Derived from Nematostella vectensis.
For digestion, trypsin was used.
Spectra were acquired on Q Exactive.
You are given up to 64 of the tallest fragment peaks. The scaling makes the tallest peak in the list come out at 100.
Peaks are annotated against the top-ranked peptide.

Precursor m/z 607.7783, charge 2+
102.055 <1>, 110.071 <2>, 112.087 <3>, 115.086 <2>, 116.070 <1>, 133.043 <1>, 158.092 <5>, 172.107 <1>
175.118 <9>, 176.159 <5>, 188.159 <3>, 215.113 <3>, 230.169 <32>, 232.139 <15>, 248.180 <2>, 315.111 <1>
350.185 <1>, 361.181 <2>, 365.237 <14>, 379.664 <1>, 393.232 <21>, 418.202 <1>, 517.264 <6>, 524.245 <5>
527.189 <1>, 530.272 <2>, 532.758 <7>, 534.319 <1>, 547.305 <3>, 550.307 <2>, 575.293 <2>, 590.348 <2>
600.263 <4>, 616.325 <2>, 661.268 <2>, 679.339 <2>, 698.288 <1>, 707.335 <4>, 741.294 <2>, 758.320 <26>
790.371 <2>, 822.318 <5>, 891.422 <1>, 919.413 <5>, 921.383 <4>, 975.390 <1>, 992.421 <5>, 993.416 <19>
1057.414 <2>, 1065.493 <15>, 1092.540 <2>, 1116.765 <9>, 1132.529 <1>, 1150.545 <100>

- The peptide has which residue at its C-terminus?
  Arginine, written R.

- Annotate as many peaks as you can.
  175.118 → y1
232.139 → y2
361.181 → y3
822.318 → y7
393.232 → b1
547.305 → b3
707.335 → b4
158.092 → y1-17
215.113 → y2-17
661.268 → y6-64
758.320 → y7-64
790.371 → b5-64
919.413 → b6-64
365.237 → a1
679.339 → a4
315.111 → int PGC[Carbamidomethyl]
102.055 → imm(E)
112.087 → imm(R-17)
133.043 → imm(C(cam))
230.169 → tag ion

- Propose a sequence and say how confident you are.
  [TMT6plex]-YPGC[Carbamidomethyl]M[Oxidation]EGR
How sure: 99%

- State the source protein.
  phosphoenolpyruvate carboxykinase (GTP) (NEMVEDRAFT_v1g166171, A7S417), residues 127 to 134.

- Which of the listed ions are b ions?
  b1, b3 and b4.